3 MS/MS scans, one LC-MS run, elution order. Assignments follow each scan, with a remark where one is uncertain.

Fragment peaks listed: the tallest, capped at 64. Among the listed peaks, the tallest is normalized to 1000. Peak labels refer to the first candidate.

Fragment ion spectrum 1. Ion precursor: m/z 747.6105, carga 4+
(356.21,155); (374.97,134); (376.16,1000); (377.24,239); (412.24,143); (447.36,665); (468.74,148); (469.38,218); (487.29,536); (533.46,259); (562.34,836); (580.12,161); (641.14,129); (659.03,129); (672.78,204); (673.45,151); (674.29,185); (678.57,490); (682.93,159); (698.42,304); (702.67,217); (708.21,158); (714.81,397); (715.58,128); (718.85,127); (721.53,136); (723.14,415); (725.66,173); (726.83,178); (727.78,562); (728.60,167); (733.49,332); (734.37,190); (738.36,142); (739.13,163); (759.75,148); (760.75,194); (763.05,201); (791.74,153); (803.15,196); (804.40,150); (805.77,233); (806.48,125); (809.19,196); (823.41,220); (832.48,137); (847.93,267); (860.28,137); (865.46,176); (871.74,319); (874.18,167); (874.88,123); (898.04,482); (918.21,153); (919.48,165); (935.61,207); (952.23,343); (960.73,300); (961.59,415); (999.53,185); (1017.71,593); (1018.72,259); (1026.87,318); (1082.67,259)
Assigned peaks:
  356.21 b(2)-H2O
  376.16 y(1)
  377.24 y(1) M+1
  447.36 y(2)
  487.29 b(3)
  562.34 y(3)
  723.14 parent-H3PO4 4+
  733.49 y(11) 2+
  763.05 b(14)-H3PO4 2+
  806.48 y(5)
  823.41 b(7)
  918.21 y(14) 2+
  919.48 b(16) 2+
  935.61 y(6)
  961.59 y(15) 2+
  1017.71 b(18)-H2O 2+
  1026.87 b(18) 2+
  1082.67 y(17) 2+
Best candidate: (+229.16)-GSLPPAALESSDS(+79.97)TNTTIEDEDAK(+229.16) with an M+1 precursor [25%] or (+229.16)-GSLPPAALESS(+79.97)DSTNTTIEDEDAK(+229.16) with an M+1 precursor [20%] or (+229.16)-GSLPPAALESSDST(+79.97)NTTIEDEDAK(+229.16) with an M+1 precursor [20%] or (+229.16)-GSLPPAALES(+79.97)SDSTNTTIEDEDAK(+229.16) with an M+1 precursor [15%] or other [20%]
Localization is not certain.
Species: Mus musculus

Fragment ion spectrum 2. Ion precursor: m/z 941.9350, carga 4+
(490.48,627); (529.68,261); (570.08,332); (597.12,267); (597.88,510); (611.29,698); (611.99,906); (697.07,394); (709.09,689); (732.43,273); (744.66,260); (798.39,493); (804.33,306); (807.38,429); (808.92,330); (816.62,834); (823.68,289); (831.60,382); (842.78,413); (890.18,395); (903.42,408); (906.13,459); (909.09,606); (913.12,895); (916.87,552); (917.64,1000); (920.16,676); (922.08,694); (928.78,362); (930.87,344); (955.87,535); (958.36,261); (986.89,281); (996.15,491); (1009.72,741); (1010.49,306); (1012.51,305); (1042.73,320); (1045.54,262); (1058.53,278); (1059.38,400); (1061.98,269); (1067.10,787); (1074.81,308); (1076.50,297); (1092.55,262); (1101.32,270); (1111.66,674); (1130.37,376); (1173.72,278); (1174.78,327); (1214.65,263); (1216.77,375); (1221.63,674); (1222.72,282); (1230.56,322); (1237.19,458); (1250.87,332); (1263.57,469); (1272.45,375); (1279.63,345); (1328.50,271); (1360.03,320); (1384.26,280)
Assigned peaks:
  490.48 y(3)
  529.68 b(6) 2+
  611.29 b(7) 2+
  816.62 b(11) 2+
  917.64 parent-H3PO4 4+
  1045.54 y(12)-H3PO4
  1058.53 b(6)
  1067.10 y(25) 2+
  1214.65 y(28)-H2O 2+
  1221.63 b(7)
  1222.72 b(7) M+1
  1272.45 y(29) 2+
Best candidate: (+229.16)-HFTEQWYPVTLPTGSGGSGGMGSGGGGGS(+79.97)GGGSGGK(+229.16) with an M+1 precursor [15%] or (+229.16)-HFTEQWYPVTLPTGSGGSGGMGSGGGGGSGGGS(+79.97)GGK(+229.16) with an M+1 precursor [10%] or (+229.16)-HFTEQWYPVTLPTGSGGS(+79.97)GGMGSGGGGGSGGGSGGK(+229.16) with an M+1 precursor [5%] or (+229.16)-HFTEQWYPVTLPTGS(+79.97)GGSGGMGSGGGGGSGGGSGGK(+229.16) with an M+1 precursor [5%] or other [65%]
Localization is not certain.

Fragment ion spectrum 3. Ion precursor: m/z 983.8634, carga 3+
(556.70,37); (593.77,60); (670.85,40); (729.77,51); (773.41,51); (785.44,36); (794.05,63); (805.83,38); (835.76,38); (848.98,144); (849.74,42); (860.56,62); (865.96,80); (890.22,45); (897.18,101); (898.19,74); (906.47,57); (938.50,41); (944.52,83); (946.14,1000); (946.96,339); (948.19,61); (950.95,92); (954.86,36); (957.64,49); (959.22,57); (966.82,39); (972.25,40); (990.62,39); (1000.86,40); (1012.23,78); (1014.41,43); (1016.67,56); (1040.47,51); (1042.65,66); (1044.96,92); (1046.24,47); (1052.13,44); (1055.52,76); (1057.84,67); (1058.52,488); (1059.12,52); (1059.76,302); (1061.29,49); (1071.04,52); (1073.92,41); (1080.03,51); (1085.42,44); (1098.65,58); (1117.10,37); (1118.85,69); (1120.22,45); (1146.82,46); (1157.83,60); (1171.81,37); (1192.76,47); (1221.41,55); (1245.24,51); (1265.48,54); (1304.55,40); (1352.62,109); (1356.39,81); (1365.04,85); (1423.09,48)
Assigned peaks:
  773.41 b(5)
  848.98 y(16) 2+
  860.56 b(6)
  897.18 y(18)-H3PO4 2+
  946.14 y(18) 2+
  950.95 parent-H3PO4 3+
  957.64 b(7)
  1044.96 y(20) 2+ or b(19)-H2O 2+
  1058.52 b(8)
  1098.65 y(10)
Best candidate: (+229.16)-TPVFVSPTPPPPPPPLPSALS(+79.97)TSSLR with an M+1 precursor [20%] or (+229.16)-TPVFVSPTPPPPPPPLPSALSTS(+79.97)SLR with an M+1 precursor [15%] or (+229.16)-TPVFVSPTPPPPPPPLPSALSTSS(+79.97)LR with an M+1 precursor [15%] or (+229.16)-TPVFVSPTPPPPPPPLPS(+79.97)ALSTSSLR with an M+1 precursor [15%] or other [35%]
Localization is not certain.

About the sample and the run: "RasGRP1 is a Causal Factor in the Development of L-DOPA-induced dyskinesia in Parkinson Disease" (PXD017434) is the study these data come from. Sample from Mus musculus. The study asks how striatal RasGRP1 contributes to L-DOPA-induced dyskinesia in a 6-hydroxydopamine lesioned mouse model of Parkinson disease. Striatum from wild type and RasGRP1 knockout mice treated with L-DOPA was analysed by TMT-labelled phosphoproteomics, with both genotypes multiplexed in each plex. The sample: material: striatum; treatment: L-DOPA; extract: phosphopeptide enrichment (Fe-NTA). Digestion was done with trypsin. Spectra from Orbitrap Fusion, fragmentation method CID. Expect fragment mass errors of up to 0.5 m/z.